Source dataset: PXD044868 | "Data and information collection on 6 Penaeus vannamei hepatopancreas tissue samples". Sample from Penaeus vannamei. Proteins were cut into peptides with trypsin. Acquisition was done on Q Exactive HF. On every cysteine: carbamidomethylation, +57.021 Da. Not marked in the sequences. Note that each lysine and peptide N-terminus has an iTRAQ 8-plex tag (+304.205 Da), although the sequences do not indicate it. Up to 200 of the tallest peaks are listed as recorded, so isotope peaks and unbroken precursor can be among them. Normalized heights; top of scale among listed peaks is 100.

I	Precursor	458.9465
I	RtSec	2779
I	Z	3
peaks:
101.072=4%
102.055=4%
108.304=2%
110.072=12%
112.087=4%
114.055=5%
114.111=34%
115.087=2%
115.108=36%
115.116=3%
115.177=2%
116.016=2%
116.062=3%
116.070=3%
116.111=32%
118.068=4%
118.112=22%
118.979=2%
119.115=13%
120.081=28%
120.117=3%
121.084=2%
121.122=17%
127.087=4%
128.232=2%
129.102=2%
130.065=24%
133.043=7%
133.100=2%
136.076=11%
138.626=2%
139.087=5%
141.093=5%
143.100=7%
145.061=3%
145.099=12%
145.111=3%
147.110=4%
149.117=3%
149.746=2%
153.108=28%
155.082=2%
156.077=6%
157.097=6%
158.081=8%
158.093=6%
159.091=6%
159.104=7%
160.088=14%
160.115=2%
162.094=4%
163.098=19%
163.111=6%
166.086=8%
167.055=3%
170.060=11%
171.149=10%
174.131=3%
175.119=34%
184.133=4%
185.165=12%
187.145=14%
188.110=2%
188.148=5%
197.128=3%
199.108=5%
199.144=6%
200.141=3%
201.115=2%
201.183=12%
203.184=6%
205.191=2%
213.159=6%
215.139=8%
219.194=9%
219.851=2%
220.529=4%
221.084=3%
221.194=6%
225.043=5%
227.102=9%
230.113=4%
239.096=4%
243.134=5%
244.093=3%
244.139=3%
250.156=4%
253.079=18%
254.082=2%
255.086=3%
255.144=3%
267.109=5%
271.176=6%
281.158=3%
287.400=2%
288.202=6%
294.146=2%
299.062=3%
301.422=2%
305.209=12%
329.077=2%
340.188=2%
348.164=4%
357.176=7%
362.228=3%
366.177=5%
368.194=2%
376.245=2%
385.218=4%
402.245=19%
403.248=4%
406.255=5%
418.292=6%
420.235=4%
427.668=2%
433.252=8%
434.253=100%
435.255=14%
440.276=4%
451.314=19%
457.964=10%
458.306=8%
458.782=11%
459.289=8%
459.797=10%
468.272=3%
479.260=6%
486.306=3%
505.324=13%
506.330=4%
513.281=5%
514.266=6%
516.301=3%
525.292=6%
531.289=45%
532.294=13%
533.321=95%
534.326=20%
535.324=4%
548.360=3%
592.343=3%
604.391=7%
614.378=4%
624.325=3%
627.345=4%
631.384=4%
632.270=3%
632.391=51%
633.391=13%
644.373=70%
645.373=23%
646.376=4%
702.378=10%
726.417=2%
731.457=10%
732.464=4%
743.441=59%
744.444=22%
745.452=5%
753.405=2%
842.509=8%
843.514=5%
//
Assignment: EVVVLENLR
Probability correct: 99%
Error: -0.6 ppm | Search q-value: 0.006 | From protein: CHK kinase-like domain-containing protein (C7M84_008743, A0A3R7MCG4) | Position in protein: 157-165 | Taxon: Penaeus vannamei
Peak labels: 102.055 imm(E); 112.087 imm(R-NH3); 114.111 reporter; 115.108 reporter; 115.116 reporter; 116.111 reporter; 118.112 reporter; 119.115 reporter; 120.117 reporter; 121.122 reporter; 158.093 y1-NH3+; 171.149 internal-VV-CO; 175.119 y1+; 185.165 internal-VL-CO; 199.144 internal-VV; 213.159 internal-VL; 215.139 internal-LE-CO; 243.134 internal-LE; 244.093 internal-EN; 271.176 y2-NH3+; 288.202 y2+; 357.176 internal-LEN; 385.218 y3-NH3+; 402.245 y3+; 403.248 y3+ 13C; 406.255 a1+; 434.253 b1+; 435.255 b1+ 13C; 505.324 a2+; 506.330 a2+ 13C; 513.281 y4-H2O+; 514.266 y4-NH3+; 531.289 y4+; 532.294 y4+ 13C; 533.321 b2+; 534.326 b2+ 13C; 535.324 b2+ 13C2; 604.391 a3+; 614.378 b3-H2O+; 627.345 y5-NH3+; 632.391 b3+; 633.391 b3+ 13C; 644.373 y5+; 645.373 y5+ 13C; 646.376 y5+ 13C2; 726.417 y6-NH3+; 731.457 b4+; 732.464 b4+ 13C; 743.441 y6+; 744.444 y6+ 13C; 745.452 y6+ 13C2; 842.509 y7+; 843.514 y7+ 13C